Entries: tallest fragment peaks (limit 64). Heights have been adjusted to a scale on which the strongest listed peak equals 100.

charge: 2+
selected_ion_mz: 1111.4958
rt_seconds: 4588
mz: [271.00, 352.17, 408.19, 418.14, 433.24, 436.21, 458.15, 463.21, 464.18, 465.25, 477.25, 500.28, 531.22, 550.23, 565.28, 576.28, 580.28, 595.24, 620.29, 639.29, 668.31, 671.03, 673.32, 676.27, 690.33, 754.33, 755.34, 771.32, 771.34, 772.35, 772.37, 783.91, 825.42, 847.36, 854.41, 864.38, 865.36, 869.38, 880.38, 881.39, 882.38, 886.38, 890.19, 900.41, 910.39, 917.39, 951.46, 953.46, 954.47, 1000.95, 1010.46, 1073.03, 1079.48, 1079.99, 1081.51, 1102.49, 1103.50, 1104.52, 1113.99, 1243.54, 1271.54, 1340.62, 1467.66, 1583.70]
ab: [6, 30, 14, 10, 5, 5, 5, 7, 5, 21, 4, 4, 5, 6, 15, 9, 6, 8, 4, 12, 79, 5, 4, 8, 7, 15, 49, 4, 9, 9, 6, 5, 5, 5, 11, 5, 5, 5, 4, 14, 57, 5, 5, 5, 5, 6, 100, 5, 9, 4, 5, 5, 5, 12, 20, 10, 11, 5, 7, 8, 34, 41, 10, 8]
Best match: GFFIC[+71.0371]DQPYEPVSPYSC[+71.0371]K (prob. 0.99)
Molecular formula: C102H144N22O30S2
Calculated mass: 2220.9860 Da
Explained intensity: 65%
Cleavages seen: 10 of 17
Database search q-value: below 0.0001
Protein: Bifunctional glutamate/proline--tRNA ligase (EPRS1, P07814)
Location: 676-693
Protein's organism: Homo sapiens
Neutral mass: 2220.977 Da
Order taken from the database: G1-F3, P8-E10, P14-Y15, S16-K18
Fragment annotation:
m/z 408.19: y3
m/z 668.31: y5
m/z 755.34: y6
m/z 854.41: y7
m/z 951.46: y8
m/z 1340.62: y11
m/z 1583.70: y13
m/z 352.17: b3
m/z 465.25: b4
m/z 639.29: b5
m/z 754.33: b6
m/z 882.38: b7
m/z 1271.54: b10
m/z 1467.66: b12
m/z 1000.95: y16-NH3++
m/z 864.38: b7-H2O
m/z 865.36: b7-NH3
m/z 1102.49: precursor-H2O++
m/z 418.14: internal-C[+71.0371]DQ
m/z 531.22: internal-IC[+71.0371]DQ
m/z 550.23: internal-FIC[+71.0371]D
m/z 673.32: internal-PYEPVS

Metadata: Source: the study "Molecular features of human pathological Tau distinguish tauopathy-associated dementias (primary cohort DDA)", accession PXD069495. Species: Homo sapiens. Experimental condition: material: cerebral cortex; clinical group: Alzheimer disease; extract: sarkosyl-insoluble fraction. Protease: trypsin. The experiment used timsTOF Pro as its mass spectrometer.